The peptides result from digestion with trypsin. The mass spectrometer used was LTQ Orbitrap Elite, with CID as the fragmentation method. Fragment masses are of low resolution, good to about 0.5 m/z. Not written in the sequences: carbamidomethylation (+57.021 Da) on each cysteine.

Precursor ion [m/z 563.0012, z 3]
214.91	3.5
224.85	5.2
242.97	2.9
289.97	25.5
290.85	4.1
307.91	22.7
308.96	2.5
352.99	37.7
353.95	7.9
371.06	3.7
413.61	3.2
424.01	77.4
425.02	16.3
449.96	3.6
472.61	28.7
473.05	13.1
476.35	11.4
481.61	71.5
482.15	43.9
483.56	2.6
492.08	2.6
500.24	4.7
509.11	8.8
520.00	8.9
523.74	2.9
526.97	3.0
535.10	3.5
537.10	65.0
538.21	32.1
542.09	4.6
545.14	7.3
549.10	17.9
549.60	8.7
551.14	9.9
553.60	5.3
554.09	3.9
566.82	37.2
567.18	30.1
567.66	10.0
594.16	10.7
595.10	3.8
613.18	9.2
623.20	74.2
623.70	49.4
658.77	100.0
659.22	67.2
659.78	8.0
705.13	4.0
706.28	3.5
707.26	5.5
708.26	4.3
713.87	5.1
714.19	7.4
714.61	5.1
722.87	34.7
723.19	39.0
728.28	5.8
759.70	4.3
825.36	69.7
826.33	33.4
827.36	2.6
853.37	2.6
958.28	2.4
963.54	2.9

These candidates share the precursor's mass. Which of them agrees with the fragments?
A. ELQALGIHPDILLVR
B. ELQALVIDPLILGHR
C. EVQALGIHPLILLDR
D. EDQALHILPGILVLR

A (ELQALGIHPDILLVR). The b and y ion matches total 15 for A, 9 for B, 4 for C and 5 for D.

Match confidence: high
Fragment assignments:
ion	m/z
b3	371.06
y8-H2O++	473.05
y8++	481.61
y4	500.24
y14+++	520.00
y10++	566.82
b11++ or b6-H2O	594.16
y5	613.18
y11++	623.20
y12++	658.77
y13++	723.19
y7	825.36
y7 isotope	826.33